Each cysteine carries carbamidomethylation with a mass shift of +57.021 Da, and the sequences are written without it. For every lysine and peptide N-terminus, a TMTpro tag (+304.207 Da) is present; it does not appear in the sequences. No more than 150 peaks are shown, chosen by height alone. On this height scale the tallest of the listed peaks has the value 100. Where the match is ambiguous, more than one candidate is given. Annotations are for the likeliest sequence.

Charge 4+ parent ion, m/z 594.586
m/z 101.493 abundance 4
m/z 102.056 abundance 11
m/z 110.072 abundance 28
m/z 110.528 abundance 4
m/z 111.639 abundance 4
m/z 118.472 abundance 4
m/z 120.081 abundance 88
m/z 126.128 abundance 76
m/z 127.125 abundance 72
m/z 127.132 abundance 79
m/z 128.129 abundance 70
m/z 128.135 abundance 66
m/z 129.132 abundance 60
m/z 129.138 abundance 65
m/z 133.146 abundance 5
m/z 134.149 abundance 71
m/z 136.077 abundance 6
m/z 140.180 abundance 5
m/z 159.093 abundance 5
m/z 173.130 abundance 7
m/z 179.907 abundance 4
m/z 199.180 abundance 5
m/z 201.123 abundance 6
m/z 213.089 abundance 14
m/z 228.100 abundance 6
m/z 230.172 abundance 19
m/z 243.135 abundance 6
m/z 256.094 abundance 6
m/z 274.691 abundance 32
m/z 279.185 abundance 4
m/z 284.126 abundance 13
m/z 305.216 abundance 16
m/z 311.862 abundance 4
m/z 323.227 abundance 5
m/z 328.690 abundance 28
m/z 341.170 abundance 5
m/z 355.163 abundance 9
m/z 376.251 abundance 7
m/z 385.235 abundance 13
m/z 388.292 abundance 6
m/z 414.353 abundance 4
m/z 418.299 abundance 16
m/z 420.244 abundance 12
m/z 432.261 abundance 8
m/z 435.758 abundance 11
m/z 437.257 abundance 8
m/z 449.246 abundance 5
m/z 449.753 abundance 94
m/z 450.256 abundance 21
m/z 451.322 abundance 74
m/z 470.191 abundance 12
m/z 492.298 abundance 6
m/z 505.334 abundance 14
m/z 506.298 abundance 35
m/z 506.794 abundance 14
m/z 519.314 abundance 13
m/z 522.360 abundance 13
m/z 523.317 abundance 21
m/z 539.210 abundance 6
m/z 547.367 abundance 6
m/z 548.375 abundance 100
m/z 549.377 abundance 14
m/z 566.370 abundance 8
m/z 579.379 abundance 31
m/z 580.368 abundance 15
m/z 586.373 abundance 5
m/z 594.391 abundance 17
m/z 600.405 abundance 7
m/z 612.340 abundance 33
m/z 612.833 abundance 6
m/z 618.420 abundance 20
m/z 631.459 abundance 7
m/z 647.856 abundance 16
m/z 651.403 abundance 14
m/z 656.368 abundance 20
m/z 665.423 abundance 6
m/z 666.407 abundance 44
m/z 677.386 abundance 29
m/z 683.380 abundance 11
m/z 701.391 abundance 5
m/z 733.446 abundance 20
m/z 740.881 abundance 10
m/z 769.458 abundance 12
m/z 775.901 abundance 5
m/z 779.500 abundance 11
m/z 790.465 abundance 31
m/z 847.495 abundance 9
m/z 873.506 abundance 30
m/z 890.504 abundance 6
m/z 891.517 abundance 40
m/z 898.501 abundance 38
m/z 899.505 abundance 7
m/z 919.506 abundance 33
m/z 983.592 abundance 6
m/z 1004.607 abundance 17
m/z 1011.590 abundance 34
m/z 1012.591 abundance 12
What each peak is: {"102.056": "Imm-E", "110.072": "Imm-H", "120.081": "Imm-F", "126.128": "reporter ion", "127.125": "reporter ion", "127.132": "reporter ion", "128.129": "reporter ion", "128.135": "reporter ion", "129.132": "reporter ion", "129.138": "reporter ion", "133.146": "reporter ion", "134.149": "reporter ion", "213.089": "int. PD", "243.135": "int. LE", "274.691": "y2(2+)", "284.126": "int. PDA", "305.216": "whole tag", "328.690": "b3(2+)", "355.163": "int. PDAA", "385.235": "b4(2+)", "420.244": "b1", "449.753": "b5(2+)", "450.256": "b5(2+)+i", "451.322": "y1", "470.191": "int. PDAAD", "506.298": "b6(2+)", "519.314": "b2", "548.375": "y2", "549.377": "y2+i", "612.340": "b8(2+)", "647.856": "b9(2+)", "656.368": "b3", "683.380": "b10(2+)", "740.881": "b11(2+)", "769.458": "b4", "898.501": "b5", "899.505": "b5+i", "983.592": "a6", "1011.590": "b6", "1012.591": "b6+i"}
Proposed peptide: DVHLEIPDAADSFIPK
Probability correct: 0.99
Modifications: only the fixed ones
Molecular formula: C96[13C]14H173N21[15N]4O32
Calculated monoisotopic mass: 2374.3030 Da
Protein: RAB11-binding protein RELCH (Relch, Q148V7)
Position in protein: 435-450
Protein's organism: Mus musculus
Stretches of unproven order: P7-D8, S12-I14
Probable second peptide in the scan: ISGDLEVLAEK/3 at m/z 594.69, with b2 505.334, y2 580.368, y3 651.403, b4 677.386, b5 790.465, b6 919.506

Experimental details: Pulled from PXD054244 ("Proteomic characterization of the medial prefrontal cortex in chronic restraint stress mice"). Organism: Mus musculus. Experimental condition: material: medial prefrontal cortex. Digested with trypsin. Measured on Orbitrap Fusion Lumos.